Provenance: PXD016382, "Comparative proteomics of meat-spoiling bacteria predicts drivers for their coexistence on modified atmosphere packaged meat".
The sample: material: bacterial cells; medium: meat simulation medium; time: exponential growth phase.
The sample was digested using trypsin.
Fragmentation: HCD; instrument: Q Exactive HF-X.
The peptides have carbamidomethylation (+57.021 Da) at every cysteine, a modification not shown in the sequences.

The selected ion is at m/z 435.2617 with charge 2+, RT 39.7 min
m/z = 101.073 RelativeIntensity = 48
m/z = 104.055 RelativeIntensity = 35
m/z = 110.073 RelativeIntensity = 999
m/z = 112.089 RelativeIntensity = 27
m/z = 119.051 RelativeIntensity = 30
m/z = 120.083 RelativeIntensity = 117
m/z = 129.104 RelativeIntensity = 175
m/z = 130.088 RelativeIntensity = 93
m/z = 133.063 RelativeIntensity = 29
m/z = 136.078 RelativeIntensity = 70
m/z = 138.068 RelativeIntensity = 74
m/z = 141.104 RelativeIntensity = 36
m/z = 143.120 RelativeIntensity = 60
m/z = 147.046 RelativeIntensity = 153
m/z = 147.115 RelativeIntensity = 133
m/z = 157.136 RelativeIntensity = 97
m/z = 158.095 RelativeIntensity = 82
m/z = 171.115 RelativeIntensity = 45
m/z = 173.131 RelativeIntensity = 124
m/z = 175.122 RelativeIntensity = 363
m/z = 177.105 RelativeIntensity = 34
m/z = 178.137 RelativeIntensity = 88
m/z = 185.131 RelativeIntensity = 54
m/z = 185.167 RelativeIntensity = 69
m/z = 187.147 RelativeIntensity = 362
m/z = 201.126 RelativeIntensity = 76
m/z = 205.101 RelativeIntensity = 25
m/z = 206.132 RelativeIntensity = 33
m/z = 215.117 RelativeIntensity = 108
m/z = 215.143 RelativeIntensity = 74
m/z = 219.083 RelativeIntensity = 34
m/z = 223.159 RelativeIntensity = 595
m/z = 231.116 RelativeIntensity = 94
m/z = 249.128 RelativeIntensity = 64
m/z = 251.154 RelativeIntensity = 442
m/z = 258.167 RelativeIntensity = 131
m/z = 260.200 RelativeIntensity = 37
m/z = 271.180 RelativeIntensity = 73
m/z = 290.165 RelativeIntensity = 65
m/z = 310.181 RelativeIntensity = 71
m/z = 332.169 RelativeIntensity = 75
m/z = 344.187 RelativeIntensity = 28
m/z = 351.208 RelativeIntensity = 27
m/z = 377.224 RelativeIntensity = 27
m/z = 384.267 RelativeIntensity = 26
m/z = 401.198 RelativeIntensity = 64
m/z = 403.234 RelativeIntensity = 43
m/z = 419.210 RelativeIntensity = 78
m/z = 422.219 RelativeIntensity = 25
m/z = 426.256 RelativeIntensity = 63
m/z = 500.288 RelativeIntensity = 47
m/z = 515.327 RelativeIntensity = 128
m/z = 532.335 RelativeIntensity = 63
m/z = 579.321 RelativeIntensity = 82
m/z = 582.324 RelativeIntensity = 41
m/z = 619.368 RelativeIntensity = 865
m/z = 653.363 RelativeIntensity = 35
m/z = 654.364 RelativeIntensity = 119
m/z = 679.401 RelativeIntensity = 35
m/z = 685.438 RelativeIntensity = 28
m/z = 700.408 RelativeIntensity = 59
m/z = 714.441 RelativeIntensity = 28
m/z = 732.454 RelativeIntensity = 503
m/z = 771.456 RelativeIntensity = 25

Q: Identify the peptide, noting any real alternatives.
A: HLSMILR
P(correct): 99%
Other possibilities: none

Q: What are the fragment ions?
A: imm M = 104.055 | imm H = 110.073 | imm R-NH3 = 112.089 | y1-NH3+ = 158.095 | LS-CO internal = 173.131 | y1+ = 175.122 | LS internal = 201.126 | SM internal = 219.083 | a2+ = 223.159 | b2+ = 251.154 | y2-NH3+ = 271.180 | LSM internal = 332.169 | y3-NH3+ = 384.267 | parent-H2O++ = 426.256 | y4+ = 532.335 | y5+ = 619.368 | y6-H2O+ = 714.441 | y6+ = 732.454

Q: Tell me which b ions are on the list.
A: b2.